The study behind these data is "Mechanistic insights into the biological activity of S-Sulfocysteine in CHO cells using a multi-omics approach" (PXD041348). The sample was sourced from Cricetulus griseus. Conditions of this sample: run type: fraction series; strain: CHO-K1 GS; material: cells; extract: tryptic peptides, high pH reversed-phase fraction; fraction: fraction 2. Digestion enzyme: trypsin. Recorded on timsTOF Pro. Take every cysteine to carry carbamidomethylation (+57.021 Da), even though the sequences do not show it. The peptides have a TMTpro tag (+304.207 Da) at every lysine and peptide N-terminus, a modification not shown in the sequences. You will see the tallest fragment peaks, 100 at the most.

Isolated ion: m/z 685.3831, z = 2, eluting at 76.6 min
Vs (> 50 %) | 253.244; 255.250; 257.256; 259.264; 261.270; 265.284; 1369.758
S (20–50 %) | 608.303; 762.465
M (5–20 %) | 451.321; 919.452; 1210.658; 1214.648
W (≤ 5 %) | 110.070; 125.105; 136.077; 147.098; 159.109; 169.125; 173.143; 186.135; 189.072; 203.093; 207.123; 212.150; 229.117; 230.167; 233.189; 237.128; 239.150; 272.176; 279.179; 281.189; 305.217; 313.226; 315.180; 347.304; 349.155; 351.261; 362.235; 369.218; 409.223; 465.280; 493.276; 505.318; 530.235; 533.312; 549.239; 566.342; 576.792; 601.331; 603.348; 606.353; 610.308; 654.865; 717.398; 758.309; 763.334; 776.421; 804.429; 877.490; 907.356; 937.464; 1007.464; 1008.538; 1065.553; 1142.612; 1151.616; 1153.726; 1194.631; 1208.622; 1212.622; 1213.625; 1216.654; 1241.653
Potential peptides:
1) GMDPVDK [0.90]
Calculated monoisotopic mass: 1368.7568 Da
Error: -3.8 ppm
Cleavages seen: 5 of 6
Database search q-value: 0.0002
Protein's organism: Cricetulus griseus
Precursor neutral mass: 1368.752 Da
Residues whose order the peaks leave open: P4-V5
Labelled peaks:
| m/z | ion |
|---|---|
| 305.22 | whole tag |
| 362.24 | b1 |
| 451.32 | y1 |
| 465.28 | a2 |
| 493.28 | b2 |
| 566.34 | y2 |
| 608.30 | b3 |
| 762.47 | y4 |
| 804.43 | b5 |
| 877.49 | y5 |
| 919.45 | b6 |
| 1008.54 | y6 |
| 1369.76 | precursor |